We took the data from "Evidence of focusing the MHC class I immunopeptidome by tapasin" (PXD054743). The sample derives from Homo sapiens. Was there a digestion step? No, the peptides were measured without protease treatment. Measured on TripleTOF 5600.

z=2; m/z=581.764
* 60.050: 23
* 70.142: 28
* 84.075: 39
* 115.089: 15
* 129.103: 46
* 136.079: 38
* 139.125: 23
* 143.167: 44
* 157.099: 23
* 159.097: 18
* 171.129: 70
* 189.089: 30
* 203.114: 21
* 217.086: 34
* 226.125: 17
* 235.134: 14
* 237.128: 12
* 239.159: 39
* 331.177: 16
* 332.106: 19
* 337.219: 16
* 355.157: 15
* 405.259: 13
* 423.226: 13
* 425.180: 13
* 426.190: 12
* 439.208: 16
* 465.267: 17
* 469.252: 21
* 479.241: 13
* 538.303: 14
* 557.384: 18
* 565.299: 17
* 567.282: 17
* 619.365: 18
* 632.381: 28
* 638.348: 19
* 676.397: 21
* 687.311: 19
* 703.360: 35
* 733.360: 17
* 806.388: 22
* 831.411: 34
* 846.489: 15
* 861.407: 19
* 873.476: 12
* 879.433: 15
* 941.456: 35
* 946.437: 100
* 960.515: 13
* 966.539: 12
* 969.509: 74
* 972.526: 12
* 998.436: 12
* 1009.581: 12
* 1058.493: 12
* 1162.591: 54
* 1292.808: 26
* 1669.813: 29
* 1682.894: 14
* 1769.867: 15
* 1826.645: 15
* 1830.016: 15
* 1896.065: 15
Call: SEDQARFYF, moderate, 80%; SEDQWNRVE, very low, 15%
More than one sequence is compatible with the scan.
Neutral mass: 1161.513 Da
Fragment matches under the best match:
* 60.050: 23 = ?
* 70.142: 28 = ?
* 84.075: 39 = ?
* 115.089: 15 = ?
* 129.103: 46 = ?
* 136.079: 38 = ?
* 139.125: 23 = ?
* 143.167: 44 = ?
* 157.099: 23 = ?
* 159.097: 18 = ?
* 171.129: 70 = ?
* 189.089: 30 = a2
* 203.114: 21 = ?
* 217.086: 34 = b2
* 226.125: 17 = ?
* 235.134: 14 = ?
* 237.128: 12 = ?
* 239.159: 39 = ?
* 331.177: 16 = ?
* 332.106: 19 = b3
* 337.219: 16 = ?
* 355.157: 15 = ?
* 405.259: 13 = ?
* 423.226: 13 = ?
* 425.180: 13 = ?
* 426.190: 12 = ?
* 439.208: 16 = ?
* 465.267: 17 = ?
* 469.252: 21 = ?
* 479.241: 13 = ?
* 538.303: 14 = ?
* 557.384: 18 = ?
* 565.299: 17 = ?
* 567.282: 17 = ?
* 619.365: 18 = ?
* 632.381: 28 = ?
* 638.348: 19 = ?
* 676.397: 21 = ?
* 687.311: 19 = b6
* 703.360: 35 = y5
* 733.360: 17 = ?
* 806.388: 22 = ?
* 831.411: 34 = y6
* 846.489: 15 = ?
* 861.407: 19 = ?
* 873.476: 12 = ?
* 879.433: 15 = ?
* 941.456: 35 = ?
* 946.437: 100 = y7
* 960.515: 13 = ?
* 966.539: 12 = ?
* 969.509: 74 = ?
* 972.526: 12 = ?
* 998.436: 12 = ?
* 1009.581: 12 = ?
* 1058.493: 12 = ?
* 1162.591: 54 = ?
* 1292.808: 26 = ?
* 1669.813: 29 = ?
* 1682.894: 14 = ?
* 1769.867: 15 = ?
* 1826.645: 15 = ?
* 1830.016: 15 = ?
* 1896.065: 15 = ?